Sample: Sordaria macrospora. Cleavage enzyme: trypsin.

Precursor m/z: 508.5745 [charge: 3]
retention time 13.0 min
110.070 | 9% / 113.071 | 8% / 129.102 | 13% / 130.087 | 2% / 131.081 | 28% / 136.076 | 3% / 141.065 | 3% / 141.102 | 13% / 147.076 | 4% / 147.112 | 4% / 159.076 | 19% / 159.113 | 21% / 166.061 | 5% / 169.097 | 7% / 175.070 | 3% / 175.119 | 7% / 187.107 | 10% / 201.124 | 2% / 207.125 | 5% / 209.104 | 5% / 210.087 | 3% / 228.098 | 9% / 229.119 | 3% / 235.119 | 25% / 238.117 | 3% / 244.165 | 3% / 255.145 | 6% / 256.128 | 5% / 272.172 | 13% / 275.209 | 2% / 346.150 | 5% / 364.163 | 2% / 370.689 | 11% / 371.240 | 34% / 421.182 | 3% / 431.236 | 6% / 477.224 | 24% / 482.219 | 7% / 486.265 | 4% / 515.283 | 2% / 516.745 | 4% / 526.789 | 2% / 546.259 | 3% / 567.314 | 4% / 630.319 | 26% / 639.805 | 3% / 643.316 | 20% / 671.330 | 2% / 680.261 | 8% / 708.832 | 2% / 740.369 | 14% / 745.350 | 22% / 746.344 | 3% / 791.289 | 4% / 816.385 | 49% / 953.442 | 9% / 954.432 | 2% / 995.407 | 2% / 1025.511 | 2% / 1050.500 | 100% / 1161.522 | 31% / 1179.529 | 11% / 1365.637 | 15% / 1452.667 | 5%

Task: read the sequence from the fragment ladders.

In neutral form, the 3+ precursor at m/z 508.5745 has a mass of 1522.702 Da.

The y ions, taken from the C-terminus, build up from water plus a proton (19.018):
y1 175.119: +156.101 = R
y2 272.172: +97.053 = P
y3 371.240: +99.068 = V
y4 486.265: +115.025 = D
y6 630.319: +144.054 = a gap (could be G + S, in either order)
y7 745.350: +115.031 = D
y8 816.385: +71.035 = A
y9 953.442: +137.057 = H
y10 1050.500: +97.058 = P
y11 1179.529: +129.029 = E
y13 1365.637: +186.108 = a gap (could be S + V, in either order)
y14 1452.667: +87.030 = S
Interval from the last y ion to the full peptide (MH+): 71.04 = A

These singly charged ions give only part of the sequence: AS[186.108 Da]EPHAD[144.054 Da]DVPR.

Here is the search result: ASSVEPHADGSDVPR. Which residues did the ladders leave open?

SV accounts for the 186.108 gap (calc. 186.100).
GS accounts for the 144.054 gap (calc. 144.053).
The whole peptide comes to 1522.701 Da, against 1522.702 measured.

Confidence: almost certain, 99%
Ion assignments:
H immonium	110.070
a2	131.081
b2-H2O	141.065
int. SS-CO	147.076
b2	159.076
int. SV-CO	159.113
int. SV-H2O	169.097
int. SS	175.070
y1	175.119
int. SV	187.107
int. VE-CO	201.124
int. PH-CO	207.125
int. HA	209.104
b3-H2O	228.098
int. VE	229.119
int. PH	235.119
y2-NH3	255.145
y2	272.172
int. EPH-H2O	346.150
int. EPH	364.163
y3	371.240
int. PHAD	421.182
y9^2	477.224
y4	486.265
y10-H2O^2	516.745
y6	630.319
y12^2	639.805
y7	745.350
y8	816.385
y9	953.442
y10	1050.500
y11-H2O	1161.522
y11	1179.529
y13	1365.637
y14	1452.667